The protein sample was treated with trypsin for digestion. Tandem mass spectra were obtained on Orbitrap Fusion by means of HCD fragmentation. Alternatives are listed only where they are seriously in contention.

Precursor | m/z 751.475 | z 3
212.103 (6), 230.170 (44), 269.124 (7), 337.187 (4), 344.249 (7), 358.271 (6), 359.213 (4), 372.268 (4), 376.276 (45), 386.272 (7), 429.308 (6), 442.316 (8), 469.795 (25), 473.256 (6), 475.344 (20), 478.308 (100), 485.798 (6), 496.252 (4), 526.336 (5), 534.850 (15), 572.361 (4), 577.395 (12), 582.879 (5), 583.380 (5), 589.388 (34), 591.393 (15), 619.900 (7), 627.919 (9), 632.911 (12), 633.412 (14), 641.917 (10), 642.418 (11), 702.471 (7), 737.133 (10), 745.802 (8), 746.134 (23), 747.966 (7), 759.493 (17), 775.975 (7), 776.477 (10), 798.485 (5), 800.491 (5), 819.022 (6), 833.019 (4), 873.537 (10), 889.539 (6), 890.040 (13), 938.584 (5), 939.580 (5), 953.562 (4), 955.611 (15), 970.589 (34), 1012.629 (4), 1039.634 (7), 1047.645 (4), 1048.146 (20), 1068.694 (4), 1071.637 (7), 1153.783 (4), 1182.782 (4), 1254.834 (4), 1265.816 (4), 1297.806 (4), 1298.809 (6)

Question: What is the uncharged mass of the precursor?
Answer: 2251.403 Da, obtained as 3 × (m/z − 1.00728).

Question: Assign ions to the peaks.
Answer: [(376.276, "y1"), (475.344, "y2"), (589.388, "y3"), (702.471, "y4"), (759.493, "y5"), (873.537, "y6"), (970.589, "y7"), (485.798, "y7++"), (1071.637, "y8"), (1297.806, "y10"), (386.272, "b1"), (372.268, "b2++"), (955.611, "b4"), (478.308, "b4++"), (1068.694, "b5"), (534.850, "b5++"), (591.393, "b6++"), (641.917, "b7++"), (775.975, "b10++"), (889.539, "b12++"), (572.361, "y3-NH3"), (953.562, "y7-NH3"), (938.584, "b4-NH3"), (469.795, "b4-NH3++"), (526.336, "b5-NH3++"), (582.879, "b6-NH3++"), (632.911, "b7-H2O++"), (745.802, "prec-NH3+++"), (212.103, "internal PN"), (269.124, "internal PNG"), (496.252, "internal PNGLN"), (230.170, "intact tag"), (583.380, "b6-NH3++ 13C"), (633.412, "b7-H2O++ 13C"), (642.418, "b7++ 13C"), (776.477, "b10++ 13C"), (939.580, "b4-NH3 13C"), (1298.809, "y10 13C")]

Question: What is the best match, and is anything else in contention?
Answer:
1. (tmt)-RK(tmt)PDIITPNGLNVK(tmt)	99%

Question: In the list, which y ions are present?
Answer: y1, y2, y3, y4, y5, y6, y7, y8 and y10.

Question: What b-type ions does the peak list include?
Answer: b1, b2, b4, b5, b6, b7, b10 and b12.

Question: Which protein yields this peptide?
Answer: Glycogen [starch] synthase (Glys, Q9VFC8), residues 303 to 316.